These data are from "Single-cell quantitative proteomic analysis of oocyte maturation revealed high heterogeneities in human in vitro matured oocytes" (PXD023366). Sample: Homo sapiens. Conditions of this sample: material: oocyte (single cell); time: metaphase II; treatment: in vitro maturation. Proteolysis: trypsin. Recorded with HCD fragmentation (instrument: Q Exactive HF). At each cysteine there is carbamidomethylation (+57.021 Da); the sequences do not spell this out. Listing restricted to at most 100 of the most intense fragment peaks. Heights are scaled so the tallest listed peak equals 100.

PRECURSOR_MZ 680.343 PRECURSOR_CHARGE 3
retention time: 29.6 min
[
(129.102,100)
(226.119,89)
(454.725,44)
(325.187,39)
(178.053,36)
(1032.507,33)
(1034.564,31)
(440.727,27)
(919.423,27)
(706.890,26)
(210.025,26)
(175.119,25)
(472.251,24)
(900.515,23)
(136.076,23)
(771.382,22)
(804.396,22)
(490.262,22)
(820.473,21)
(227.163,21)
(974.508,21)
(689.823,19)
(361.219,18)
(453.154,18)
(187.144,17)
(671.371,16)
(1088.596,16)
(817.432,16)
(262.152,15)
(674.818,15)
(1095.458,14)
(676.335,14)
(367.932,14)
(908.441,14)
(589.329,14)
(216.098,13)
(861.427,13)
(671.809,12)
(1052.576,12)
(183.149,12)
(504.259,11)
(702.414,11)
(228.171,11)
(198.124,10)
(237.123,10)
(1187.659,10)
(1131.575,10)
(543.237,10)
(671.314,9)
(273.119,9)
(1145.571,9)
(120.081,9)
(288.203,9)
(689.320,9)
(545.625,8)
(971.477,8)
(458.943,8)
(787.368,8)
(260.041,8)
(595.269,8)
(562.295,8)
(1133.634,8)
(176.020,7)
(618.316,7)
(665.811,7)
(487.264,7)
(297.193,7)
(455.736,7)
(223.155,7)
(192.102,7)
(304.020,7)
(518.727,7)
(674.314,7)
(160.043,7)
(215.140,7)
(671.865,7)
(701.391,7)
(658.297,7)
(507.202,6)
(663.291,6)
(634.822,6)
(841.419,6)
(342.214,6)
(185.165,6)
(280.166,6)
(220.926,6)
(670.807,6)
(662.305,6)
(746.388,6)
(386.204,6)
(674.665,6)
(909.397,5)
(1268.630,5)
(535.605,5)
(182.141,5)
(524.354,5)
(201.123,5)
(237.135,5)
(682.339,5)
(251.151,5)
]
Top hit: PPYHYIHVLDQNSNVSR
Match probability: 99%
Mods: none | Formula: C91H135N27O27 | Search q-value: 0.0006 | Neutral mass: 2038.007 Da | Residues the ladder does not order: P2-Y3, H4-Y5, S13-N14
Ion assignments: b_7^2+ = 454.725; y_9 = 1032.507; y_8 = 919.423; y_1 = 175.119; immonium Y = 136.076; b_6 = 771.382; y_7 = 804.396; y_3 = 361.219; y_2 = 262.152; y_6 = 676.335; b_7 = 908.441; b_8^2+ = 504.259; y_10 = 1131.575; y_16^2+ = 971.477; y_7-NH3 = 787.368; y_5 = 562.295; b_10^2+ = 618.316; b_5 = 658.297; y_11^2+ = 634.822; y_14^2+ = 841.419; p-NH3^3+ = 674.665; y_11 = 1268.630; b_11^2+ = 682.339